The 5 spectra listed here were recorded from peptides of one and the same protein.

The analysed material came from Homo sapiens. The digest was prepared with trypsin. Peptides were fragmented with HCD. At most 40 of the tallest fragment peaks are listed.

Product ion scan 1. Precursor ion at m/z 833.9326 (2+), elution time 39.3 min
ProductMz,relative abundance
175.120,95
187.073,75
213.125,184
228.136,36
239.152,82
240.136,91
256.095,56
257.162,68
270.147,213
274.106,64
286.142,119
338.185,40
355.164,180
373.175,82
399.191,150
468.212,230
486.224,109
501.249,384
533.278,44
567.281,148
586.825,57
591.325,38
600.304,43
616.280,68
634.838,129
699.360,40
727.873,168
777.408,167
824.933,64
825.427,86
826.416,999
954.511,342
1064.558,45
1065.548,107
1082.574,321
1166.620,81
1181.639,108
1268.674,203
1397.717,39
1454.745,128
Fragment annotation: y1 (175.120), y2 (338.185), y3 (501.249), y4 (616.280), y6 (826.416), y7 (954.511), y8 (1082.574), y9 (1181.639), y9²⁺ (591.325), y10 (1268.674), y10²⁺ (634.838), y11 (1397.717), y11²⁺ (699.360), y12 (1454.745), y12²⁺ (727.873), y13²⁺ (777.408), b2 (213.125), b3 (270.147), b4 (399.191), b5 (486.224), b11 (1166.620), y8-H2O (1064.558), y8-NH3 (1065.548), y8-NH3²⁺ (533.278), b5-H2O (468.212), b6-H2O (567.281), prec-H2O²⁺ (824.933), int(GE) (187.073), int(VQ) (228.136), int(GES-H2O) (256.095), int(QK) (257.162), int(GES) (274.106), int(VGE) (286.142), int(VGES) (373.175)
Putative IDs:
  [+42.0106]-AVGESVQKPLDYYR, 99%

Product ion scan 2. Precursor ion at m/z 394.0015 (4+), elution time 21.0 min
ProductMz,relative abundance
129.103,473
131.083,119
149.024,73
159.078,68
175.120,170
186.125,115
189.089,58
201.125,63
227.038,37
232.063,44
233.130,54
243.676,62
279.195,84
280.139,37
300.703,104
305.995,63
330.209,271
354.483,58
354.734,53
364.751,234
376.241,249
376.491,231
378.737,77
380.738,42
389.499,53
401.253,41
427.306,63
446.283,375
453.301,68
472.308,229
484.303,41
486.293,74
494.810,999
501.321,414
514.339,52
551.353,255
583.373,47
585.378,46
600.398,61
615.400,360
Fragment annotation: y1 (175.120), y5 (600.398), y5²⁺ (300.703), y6²⁺ (364.751), y7²⁺ (446.283), y8²⁺ (494.810), y8³⁺ (330.209), y9²⁺ (551.353), y10²⁺ (615.400), y11³⁺ (453.301), y12³⁺ (472.308), y12⁴⁺ (354.483), y13⁴⁺ (376.241), b2 (159.078), b6 (585.378), y4-NH3 (484.303), y5-NH3 (583.373), y8-NH3²⁺ (486.293), a2 (131.083), prec-H2O⁴⁺ (389.499), int(GK) (186.125), int(SGKK) (401.253), int(GKKI) (427.306), y12⁴⁺ M+1 (354.734), y13⁴⁺ M+1 (376.491)
Putative IDs:
  ASGKKIPYKVVARR, 99%

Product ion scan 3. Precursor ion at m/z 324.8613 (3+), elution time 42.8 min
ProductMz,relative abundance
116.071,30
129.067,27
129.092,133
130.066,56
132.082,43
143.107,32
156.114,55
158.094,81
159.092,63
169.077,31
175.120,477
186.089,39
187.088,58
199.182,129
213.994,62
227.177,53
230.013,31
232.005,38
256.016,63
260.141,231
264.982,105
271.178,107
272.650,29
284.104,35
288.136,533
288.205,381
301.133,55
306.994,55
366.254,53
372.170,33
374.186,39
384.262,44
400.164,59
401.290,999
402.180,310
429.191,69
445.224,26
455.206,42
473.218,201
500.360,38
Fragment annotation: y1 (175.120), y2 (288.205), y3 (401.290), y4 (500.360), b2 (288.136), b3 (402.180), b4 (473.218), y1-NH3 (158.094), y2-NH3 (271.178), y3-NH3 (384.262), b4-H2O (455.206), a2 (260.141), a3 (374.186), a4 (445.224), int(NA) (186.089), int(LL-CO) (199.182), int(LL) (227.177), int(WN) (301.133), int(WNA) (372.170), imm(W) (159.092)
Putative IDs:
  TWNAVLLR, 99%

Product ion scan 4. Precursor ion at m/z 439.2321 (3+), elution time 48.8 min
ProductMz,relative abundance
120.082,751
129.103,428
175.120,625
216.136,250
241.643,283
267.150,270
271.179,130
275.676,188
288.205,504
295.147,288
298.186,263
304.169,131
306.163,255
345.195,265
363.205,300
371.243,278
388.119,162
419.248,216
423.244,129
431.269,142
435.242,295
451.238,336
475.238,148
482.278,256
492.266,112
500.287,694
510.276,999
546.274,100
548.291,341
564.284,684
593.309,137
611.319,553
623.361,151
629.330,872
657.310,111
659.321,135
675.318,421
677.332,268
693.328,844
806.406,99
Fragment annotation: y1 (175.120), y2 (288.205), y3 (435.242), y4 (564.284), y5 (693.328), b2 (216.136), b3 (363.205), b4 (510.276), b5 (623.361), y2-NH3 (271.179), y3-CH4SO (371.243), y4-CH4SO (500.287), y4-H2O (546.274), y5-CH4SO (629.330), y5-H2O (675.318), b3-H2O (345.195), b4-H2O (492.266), a4 (482.278), int(FF-CO) (267.150), int(FF) (295.147), int(KFF) (423.244), imm(F) (120.082)
Putative IDs:
  SKFFIEEM[+15.9949]IR, 99%

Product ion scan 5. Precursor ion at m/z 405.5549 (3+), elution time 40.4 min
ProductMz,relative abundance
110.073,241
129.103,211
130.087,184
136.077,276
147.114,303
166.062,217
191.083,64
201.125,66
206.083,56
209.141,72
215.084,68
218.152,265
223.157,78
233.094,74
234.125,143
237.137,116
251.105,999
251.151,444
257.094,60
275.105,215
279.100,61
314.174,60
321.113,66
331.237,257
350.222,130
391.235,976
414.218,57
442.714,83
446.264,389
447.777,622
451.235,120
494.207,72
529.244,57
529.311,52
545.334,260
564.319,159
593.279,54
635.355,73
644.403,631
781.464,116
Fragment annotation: y1 (147.114), y2 (218.152), y3 (331.237), y4 (446.264), y5 (545.334), y6 (644.403), y7 (781.464), y7²⁺ (391.235), y8²⁺ (447.777), y9²⁺ (529.311), b2 (321.113), b7²⁺ (442.714), y1-H2O (129.103), y1-NH3 (130.087), y2-NH3 (201.125), int(HV-CO) (209.141), int(IH-CO) (223.157), int(HV) (237.137), int(IH) (251.151), int(VVD) (314.174), int(IHV) (350.222), int(YIH) (414.218), int(HVVD) (451.235), imm(H) (110.073), imm(Y) (136.077)
Putative IDs:
  [+42.0106]-DYIHVVDLAK, 99%

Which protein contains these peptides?
UDP-glucose 4-epimerase (GALE, Q14376).

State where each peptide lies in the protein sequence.
AVGESVQKPLDYYR (93-106), SKFFIEEMIR (160-169), TWNAVLLR (177-184), DYIHVVDLAK (240-249), ASGKKIPYKVVARR (287-300).

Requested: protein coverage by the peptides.
Residue count: 56 covered of 348 total (16%).